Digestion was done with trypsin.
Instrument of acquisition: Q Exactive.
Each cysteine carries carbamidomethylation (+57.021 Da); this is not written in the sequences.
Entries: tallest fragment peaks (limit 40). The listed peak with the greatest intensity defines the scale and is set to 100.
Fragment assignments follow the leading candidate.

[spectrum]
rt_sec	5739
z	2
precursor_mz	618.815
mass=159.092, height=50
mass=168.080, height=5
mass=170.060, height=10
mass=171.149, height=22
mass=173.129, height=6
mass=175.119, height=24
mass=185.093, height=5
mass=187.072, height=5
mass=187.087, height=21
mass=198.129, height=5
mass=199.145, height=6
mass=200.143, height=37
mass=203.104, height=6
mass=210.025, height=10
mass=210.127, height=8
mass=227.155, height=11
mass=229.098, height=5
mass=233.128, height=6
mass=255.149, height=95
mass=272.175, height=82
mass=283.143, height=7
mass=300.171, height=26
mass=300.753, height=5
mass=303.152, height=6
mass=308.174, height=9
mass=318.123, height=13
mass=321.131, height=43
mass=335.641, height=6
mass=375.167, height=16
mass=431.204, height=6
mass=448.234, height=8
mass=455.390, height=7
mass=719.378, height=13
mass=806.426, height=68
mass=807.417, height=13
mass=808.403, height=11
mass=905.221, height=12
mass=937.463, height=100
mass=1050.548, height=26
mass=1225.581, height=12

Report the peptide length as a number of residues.
Its length is 10 residues.

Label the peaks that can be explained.
immonium W 159.09, y1 175.12, a2 272.18, b2 300.17, y2-NH3 318.12, b3 431.20, y3 448.23, y6 719.38, y7 806.43, y8 937.46, y9 1050.55

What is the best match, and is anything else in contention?
WLMSGTILCR (0.99)

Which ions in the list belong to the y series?
y1, y3, y6, y7, y8 and y9.

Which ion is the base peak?
m/z 937.463 represents y8, namely the last 8 residues (MSGTILCR), charge 1+.

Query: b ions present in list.
b2 and b3.